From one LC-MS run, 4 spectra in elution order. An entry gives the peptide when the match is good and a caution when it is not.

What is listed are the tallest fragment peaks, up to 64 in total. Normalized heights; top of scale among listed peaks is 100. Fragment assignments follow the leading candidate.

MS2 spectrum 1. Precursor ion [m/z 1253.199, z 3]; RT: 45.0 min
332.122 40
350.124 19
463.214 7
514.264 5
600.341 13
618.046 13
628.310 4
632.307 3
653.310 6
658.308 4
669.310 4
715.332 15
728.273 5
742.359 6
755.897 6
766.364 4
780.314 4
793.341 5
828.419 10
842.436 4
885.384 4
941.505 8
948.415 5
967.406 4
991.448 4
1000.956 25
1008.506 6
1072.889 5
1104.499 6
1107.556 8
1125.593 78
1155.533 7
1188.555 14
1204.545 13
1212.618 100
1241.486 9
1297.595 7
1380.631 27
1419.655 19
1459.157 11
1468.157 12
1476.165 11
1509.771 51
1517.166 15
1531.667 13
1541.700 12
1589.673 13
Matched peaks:
| m/z | ion |
|---|---|
| 332.122 | b3-H2O+ |
| 463.214 | b4+ |
| 514.264 | y4+ |
| 628.310 | y5+ |
| 715.332 | y6+ |
| 793.341 | b7+ |
| 828.419 | y7+ |
| 941.505 | y8+ |
| 967.406 | b9+ |
| 1008.506 | y18++ |
| 1125.593 | y10+ |
| 1212.618 | y11+ |
| 1241.486 | b11+ |
| 1509.771 | y14+ |
Sequence: DSFIENSSSNC(+57.02)TSGSS(+79.97)KPNS(+79.97)PSISPSILSNTEHK via the M+2 peak
ID confidence: 0.20
Not ruled out: DSFIENSSSNC(+57.02)TS(+79.97)GSSKPNS(+79.97)PSISPSILSNTEHK via the M+2 peak (0.20); DSFIENSSSNC(+57.02)TSGS(+79.97)SKPNS(+79.97)PSISPSILSNTEHK via the M+2 peak (0.15); DSFIENSSSNC(+57.02)T(+79.97)SGSSKPNS(+79.97)PSISPSILSNTEHK via the M+2 peak (0.10)
These differ only in where the modification sits.

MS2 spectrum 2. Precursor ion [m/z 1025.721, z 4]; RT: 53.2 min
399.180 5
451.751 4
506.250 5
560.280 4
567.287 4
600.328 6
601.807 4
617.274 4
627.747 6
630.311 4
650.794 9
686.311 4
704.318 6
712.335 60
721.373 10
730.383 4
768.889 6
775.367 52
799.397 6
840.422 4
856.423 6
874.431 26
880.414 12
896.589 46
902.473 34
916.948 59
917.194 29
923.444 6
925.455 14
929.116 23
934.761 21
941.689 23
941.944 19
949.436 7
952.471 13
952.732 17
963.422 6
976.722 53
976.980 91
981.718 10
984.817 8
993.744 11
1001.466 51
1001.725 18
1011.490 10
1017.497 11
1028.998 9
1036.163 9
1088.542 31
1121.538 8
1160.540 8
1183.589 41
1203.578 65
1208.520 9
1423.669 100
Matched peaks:
| m/z | ion |
|---|---|
| 506.250 | y11++ |
| 560.280 | y6+ |
| 617.274 | int PRS(+79.97)PV |
| 686.311 | y8-H2O+ |
| 704.318 | y8+ |
| 712.335 | y15++ |
| 768.889 | y16++ |
| 775.367 | y9+ |
| 799.397 | b8-H3PO4+ |
| 856.423 | b9-H3PO4+ |
| 874.431 | y10+ |
| 929.116 | y27+++ |
| 963.422 | b26+++ |
| 1011.490 | y11+ |
| 1423.669 | y15+ |
Sequence: AVS(+79.97)PPHLDGPPS(+79.97)PRS(+79.97)PVIGSEVFLPNSNHVASGAGEAGR
ID confidence: 0.55
Not ruled out: AVS(+79.97)PPHLDGPPSPRS(+79.97)PVIGS(+79.97)EVFLPNSNHVASGAGEAGR (0.15); AVS(+79.97)PPHLDGPPS(+79.97)PRSPVIGS(+79.97)EVFLPNSNHVASGAGEAGR (0.15)
These differ only in where the modification sits.

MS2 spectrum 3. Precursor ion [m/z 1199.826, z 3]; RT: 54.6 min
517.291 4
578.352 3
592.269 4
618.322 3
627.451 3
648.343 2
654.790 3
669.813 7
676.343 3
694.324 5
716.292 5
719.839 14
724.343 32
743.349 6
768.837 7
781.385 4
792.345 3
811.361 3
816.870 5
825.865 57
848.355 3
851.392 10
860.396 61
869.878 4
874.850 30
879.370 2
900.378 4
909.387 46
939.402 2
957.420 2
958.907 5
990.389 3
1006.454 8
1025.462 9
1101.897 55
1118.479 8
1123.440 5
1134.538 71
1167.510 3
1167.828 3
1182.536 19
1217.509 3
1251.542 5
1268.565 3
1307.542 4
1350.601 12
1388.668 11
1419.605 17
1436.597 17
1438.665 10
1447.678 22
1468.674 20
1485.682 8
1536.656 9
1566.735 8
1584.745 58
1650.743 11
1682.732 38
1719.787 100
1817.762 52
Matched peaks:
| m/z | ion |
|---|---|
| 618.322 | y6-H3PO4+ |
| 669.813 | b13-H3PO4++ |
| 676.343 | b6+ |
| 716.292 | y6+ |
| 719.839 | y13-H3PO4++ |
| 743.349 | b14-H3PO4++ |
| 768.837 | y13++ |
| 781.385 | y7-H3PO4+ |
| 792.345 | b14++ |
| 879.370 | y7+ |
| 909.387 | y16-H3PO4++ |
| 958.907 | y17-H3PO4++ |
| 990.389 | y8-H2O+ |
| 1006.454 | b9+ |
| 1025.462 | y9-H3PO4+ |
| 1123.440 | y9+ |
| 1251.542 | y10+ |
| 1268.565 | y11-H3PO4+ |
| 1307.542 | b12+ |
| 1436.597 | b13+ |
| 1438.665 | y13-H3PO4+ |
| 1485.682 | b14-H3PO4+ |
| 1536.656 | y13+ |
| 1584.745 | b15-H3PO4+ |
| 1682.732 | b15+ |
| 1817.762 | y16-H3PO4+ |
Sequence: VKAS(+79.97)PITNDGEDEFVPS(+79.97)DGLDKDEYTFS(+79.97)PGK
ID confidence: 0.80
Not ruled out: VKAS(+79.97)PITNDGEDEFVPS(+79.97)DGLDKDEYT(+79.97)FSPGK (0.05)
These differ only in where the modification sits.

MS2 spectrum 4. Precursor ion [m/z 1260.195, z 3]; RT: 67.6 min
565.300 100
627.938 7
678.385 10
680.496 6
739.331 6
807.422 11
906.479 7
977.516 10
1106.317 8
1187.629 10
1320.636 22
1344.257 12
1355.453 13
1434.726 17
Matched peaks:
| m/z | ion |
|---|---|
| 565.300 | y5+ |
| 678.385 | y6+ |
| 807.422 | y7+ |
| 906.479 | y8+ |
| 977.516 | y9+ |
| 1320.636 | y12+ |
Sequence: VEKDYNDLFDGDDM(+15.99)S(+79.97)NAGDFLNDNAVEIPSFSK via the M+1 peak
ID confidence: 0.40
Not ruled out: VEKDY(+79.97)NDLFDGDDM(+15.99)SNAGDFLNDNAVEIPSFSK via the M+1 peak (0.10)
These differ only in where the modification sits.

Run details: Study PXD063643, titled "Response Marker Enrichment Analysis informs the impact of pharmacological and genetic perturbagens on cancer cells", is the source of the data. The material is from Homo sapiens. This study builds and validates an enrichment method, Response Marker Enrichment Analysis, for inferring the effects of drugs on cancer cells from proteomics data. In this phosphoproteomics set, three acute myeloid leukaemia cell lines (P31/FUJ, MV4-11, HL-60) were treated with cytarabine for 2, 6 or 24 hours or left as controls, in triplicate, to build compound activity marker signatures. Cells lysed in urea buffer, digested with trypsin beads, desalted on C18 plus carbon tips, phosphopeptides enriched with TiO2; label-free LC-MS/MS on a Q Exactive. The sample: strain: P31/FUJ; material: acute myeloid leukaemia cell line cells; health: acute myeloid leukaemia; extract: phosphopeptide enrichment (TiO2). Enzyme used for proteolysis: trypsin. Note that the instrument was Q Exactive.